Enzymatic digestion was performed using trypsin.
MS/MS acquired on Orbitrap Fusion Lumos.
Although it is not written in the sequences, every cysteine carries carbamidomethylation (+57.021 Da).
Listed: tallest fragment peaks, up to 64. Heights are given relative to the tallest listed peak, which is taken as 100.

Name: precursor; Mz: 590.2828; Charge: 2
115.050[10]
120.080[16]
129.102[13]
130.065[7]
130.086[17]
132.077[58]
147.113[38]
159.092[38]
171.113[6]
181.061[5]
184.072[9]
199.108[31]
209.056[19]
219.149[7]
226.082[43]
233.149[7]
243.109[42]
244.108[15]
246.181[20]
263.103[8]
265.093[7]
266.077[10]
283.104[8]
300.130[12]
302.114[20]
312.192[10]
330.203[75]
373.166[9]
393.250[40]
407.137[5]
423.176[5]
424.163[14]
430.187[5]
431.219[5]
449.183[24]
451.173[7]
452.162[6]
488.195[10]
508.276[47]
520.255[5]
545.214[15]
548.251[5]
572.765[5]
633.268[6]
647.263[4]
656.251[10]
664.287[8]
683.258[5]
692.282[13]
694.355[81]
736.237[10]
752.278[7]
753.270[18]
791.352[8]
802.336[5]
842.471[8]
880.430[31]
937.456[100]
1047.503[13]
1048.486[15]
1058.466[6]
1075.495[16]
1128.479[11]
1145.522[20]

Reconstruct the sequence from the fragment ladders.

The precursor's neutral mass is 1178.551 Da, given m/z 590.2828 and charge 2+.

The y ions, taken from the C-terminus, build up from water plus a proton (19.018):
y1 147.113: +128.095 = K
y2 246.181: +99.068 = V
y3 393.250: +147.069 = F
y4 508.276: +115.026 = D
y5 694.355: +186.079 = W
y6 880.430: +186.075 = W
y7 937.456: +57.026 = G
From the final y ion to the full peptide (MH+): 242.10 = perhaps N + Q (order unknown)

The b ladder begins at 1.007 (a proton) and is read from the N-terminus:
b2 243.109: +242.102 = perhaps N + Q (order unknown)
b3 300.130: +57.021 = G

These singly charged ions give only part of the sequence: (242.102 Da)GWWDFVK.

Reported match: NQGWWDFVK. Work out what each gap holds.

Gap 242.102 -> NQ (242.102)
Its calculated mass is 1178.551 Da, and the precursor gives 1178.551.

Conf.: 99%
Assigned peaks:
937.456	y7
694.355	y5
508.276	y4
226.082	b2-NH3
243.109	b2
393.250	y3
159.092	Imm-W
147.113	y1
880.430	y6
449.183	internal WDF
246.181	y2
302.114	internal WD
130.086	y1-NH3
120.080	Imm-F
545.214	internal GWWD
244.108	internal GW
1048.486	y8-NH3
129.102	y1-H2O
1047.503	y8-H2O
300.130	b3
488.195	internal WWD
373.166	internal WW
263.103	internal DF
283.104	b3-NH3
548.251	internal WDFV
430.187	internal GWW